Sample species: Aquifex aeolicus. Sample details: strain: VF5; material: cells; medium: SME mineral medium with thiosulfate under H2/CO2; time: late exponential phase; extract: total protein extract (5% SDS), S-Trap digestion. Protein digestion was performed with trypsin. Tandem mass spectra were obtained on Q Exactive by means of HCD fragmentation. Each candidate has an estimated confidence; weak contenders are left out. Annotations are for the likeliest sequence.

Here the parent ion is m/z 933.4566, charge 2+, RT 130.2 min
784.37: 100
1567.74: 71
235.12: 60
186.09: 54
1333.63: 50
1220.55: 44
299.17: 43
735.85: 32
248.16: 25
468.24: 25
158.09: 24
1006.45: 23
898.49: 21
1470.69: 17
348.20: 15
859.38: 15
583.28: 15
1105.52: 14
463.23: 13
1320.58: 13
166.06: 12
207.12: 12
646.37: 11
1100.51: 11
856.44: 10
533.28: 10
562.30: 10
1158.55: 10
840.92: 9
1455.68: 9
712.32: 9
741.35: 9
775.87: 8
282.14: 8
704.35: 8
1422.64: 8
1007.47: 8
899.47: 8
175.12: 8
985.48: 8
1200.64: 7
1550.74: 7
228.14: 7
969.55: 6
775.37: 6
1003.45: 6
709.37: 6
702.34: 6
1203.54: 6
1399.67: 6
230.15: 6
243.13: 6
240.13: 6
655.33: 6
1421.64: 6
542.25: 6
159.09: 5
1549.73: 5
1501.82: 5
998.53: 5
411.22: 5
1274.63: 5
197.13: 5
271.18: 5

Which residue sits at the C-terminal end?
Lysine, i.e. K.

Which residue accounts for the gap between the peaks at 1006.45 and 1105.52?
The distance between the peaks is 99.07, which fits the residue mass of valine (V), 99.07.

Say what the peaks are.
248.16,y2 +TK
411.22,y3 +Y
468.24,y4 +G
583.28,y5 +D
859.38,y7 +FE
1006.45,y8 +F
1105.52,y9 +V
1220.55,y10 +D
1333.63,y11 +I
1470.69,y12 +H
735.85,y12++
1567.74,y13 +P
784.37,y13++
840.92,y14++ +L
186.09,b2 +NA
299.17,b3 +L
533.28,b5 +PH
646.37,b6 +I
1455.68,b13
230.15,y2-H2O
1549.73,y13-H2O
775.37,y13-H2O++
775.87,y13-NH3++
282.14,b3-NH3
158.09,a2
271.18,a3
207.12,int. PH-CO
235.12,int. PH
348.20,int. LPH
463.23,int. PHID
562.30,int. PHIDV
1550.74,y13-H2O iso1

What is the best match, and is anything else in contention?
NALPHIDVFFEDGYTK (99%)

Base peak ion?
The identity of the m/z 784.37 peak is y13++: the last 13 residues (PHIDVFFEDGYTK), charge 2+.